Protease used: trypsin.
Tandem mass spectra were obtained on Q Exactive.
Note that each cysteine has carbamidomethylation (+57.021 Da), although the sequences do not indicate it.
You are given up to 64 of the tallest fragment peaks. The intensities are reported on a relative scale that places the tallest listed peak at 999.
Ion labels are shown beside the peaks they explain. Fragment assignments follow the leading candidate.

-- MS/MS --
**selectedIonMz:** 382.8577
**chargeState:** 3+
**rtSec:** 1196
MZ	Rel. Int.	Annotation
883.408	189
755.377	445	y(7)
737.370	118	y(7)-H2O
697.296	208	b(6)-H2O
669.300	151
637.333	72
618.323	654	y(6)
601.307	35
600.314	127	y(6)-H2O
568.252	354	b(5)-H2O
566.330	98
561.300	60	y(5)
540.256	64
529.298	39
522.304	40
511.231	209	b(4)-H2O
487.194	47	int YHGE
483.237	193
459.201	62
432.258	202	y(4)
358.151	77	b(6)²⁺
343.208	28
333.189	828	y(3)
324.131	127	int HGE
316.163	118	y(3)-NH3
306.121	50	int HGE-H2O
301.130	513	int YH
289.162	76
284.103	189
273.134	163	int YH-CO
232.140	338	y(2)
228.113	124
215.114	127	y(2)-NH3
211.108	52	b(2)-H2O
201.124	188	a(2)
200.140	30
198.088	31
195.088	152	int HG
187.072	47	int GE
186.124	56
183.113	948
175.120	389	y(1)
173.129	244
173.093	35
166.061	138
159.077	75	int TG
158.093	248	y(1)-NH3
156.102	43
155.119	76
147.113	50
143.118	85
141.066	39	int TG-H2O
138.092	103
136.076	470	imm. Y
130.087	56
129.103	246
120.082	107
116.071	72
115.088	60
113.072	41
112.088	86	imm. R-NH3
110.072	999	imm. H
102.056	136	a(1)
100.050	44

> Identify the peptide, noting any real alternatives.
EVYHGEVTGR [very high, 99%]

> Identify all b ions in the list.
b6.

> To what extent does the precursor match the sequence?
m/z calculated: 382.8561. Resulting error: +4.1 ppm.